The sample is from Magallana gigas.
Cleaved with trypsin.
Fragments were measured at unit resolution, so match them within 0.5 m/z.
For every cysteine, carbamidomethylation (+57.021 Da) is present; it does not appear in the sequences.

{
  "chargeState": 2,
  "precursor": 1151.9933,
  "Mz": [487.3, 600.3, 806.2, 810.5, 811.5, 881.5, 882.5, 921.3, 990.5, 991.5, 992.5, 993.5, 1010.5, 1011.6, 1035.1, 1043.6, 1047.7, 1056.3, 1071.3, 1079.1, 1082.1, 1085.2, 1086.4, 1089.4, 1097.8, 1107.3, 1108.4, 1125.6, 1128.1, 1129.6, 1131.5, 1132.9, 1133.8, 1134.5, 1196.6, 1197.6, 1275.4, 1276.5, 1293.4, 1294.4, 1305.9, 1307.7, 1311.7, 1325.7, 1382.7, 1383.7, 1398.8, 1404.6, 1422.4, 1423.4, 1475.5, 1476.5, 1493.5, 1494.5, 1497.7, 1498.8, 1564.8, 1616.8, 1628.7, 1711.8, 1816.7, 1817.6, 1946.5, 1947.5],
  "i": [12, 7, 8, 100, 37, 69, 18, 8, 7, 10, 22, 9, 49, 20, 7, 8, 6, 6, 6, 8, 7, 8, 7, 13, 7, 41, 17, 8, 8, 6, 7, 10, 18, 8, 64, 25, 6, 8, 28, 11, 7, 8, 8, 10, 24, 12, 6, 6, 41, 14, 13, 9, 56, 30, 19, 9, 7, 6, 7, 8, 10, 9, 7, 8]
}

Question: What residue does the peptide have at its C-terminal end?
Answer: Lysine, K.

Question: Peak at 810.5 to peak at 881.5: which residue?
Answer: The distance between the peaks is 71.0, which fits the residue mass of alanine (A), 71.0.

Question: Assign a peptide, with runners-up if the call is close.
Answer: DWDEEMDGEWEAPLIENPK
Certainty: very strong
Other contenders: -

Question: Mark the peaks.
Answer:
m/z 487.3: y4
m/z 600.3: y5
m/z 806.2: b6
m/z 810.5: y7
m/z 811.5: y7 M+1
m/z 881.5: y8
m/z 882.5: y8 M+1
m/z 921.3: b7
m/z 992.5: y9-H2O or y17-H2O^2
m/z 1010.5: y9
m/z 1011.6: y9 M+1
m/z 1089.4: b9-H2O
m/z 1107.3: b9
m/z 1108.4: b9 M+1
m/z 1196.6: y10
m/z 1197.6: y10 M+1
m/z 1275.4: b10-H2O
m/z 1293.4: b10
m/z 1294.4: b10 M+1
m/z 1307.7: y11-H2O
m/z 1325.7: y11
m/z 1382.7: y12
m/z 1383.7: y12 M+1
m/z 1422.4: b11
m/z 1423.4: b11 M+1
m/z 1475.5: b12-H2O
m/z 1476.5: b12-H2O M+1
m/z 1493.5: b12
m/z 1494.5: b12 M+1
m/z 1497.7: y13
m/z 1498.8: y13 M+1
m/z 1628.7: y14
m/z 1816.7: b15
m/z 1817.6: b15 M+1

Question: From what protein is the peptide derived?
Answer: Calnexin (A0A8W8L8I4), residues 384 to 402 (not unique: other genes encoding it, 8).

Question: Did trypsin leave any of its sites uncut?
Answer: No, none.

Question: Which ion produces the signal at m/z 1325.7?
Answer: That's y11 at m/z 1325.7, in other words the last 11 residues (EWEAPLIENPK), charge 1+.

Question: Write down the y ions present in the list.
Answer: y4, y5, y7, y8, y9, y10, y11, y12, y13 and y14.